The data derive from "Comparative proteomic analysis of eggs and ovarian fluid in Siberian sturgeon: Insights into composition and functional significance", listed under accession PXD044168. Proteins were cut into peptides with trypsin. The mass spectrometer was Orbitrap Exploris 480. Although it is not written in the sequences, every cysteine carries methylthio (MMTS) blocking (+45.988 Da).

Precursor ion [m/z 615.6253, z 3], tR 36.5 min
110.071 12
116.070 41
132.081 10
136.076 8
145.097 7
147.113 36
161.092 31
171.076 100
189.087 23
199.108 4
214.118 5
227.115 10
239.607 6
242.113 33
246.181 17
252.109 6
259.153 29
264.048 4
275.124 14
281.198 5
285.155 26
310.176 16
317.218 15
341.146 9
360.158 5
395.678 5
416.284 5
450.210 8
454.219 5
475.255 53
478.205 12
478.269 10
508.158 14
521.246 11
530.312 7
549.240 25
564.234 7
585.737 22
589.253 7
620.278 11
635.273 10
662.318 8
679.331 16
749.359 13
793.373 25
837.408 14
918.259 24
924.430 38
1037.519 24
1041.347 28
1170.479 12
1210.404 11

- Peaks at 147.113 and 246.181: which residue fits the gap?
  The residue mass of valine (V) is 99.068, which matches the gap of 99.068.

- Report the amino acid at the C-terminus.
  Lysine, K.

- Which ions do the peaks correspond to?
  y1 147.113, y2 246.181, y3 317.218, y4 416.284, y6 679.331, y8 837.408, y9 924.430, y10 1037.519, y15^2+ 793.373, b2 189.087, b2-18 171.076, b3-18 242.113, b7-18^2+ 360.158, b8-18^2+ 395.678, a2 161.092, internal NV 214.118, internal NH 252.109, internal CN 264.048, internal NVA 285.155, internal PEN 341.146, internal PENH 478.205, internal PENHA 549.240, Imm-H 110.071

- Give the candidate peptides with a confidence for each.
    STAPENHALSSACNVAVK (confidence 99%)

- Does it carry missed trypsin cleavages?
  Missed cleavages: none.

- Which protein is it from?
  Vitellogenin (W6I1T1, Acipenser ruthenus), residues 379 to 396 (not unique: other genes encoding it, 2).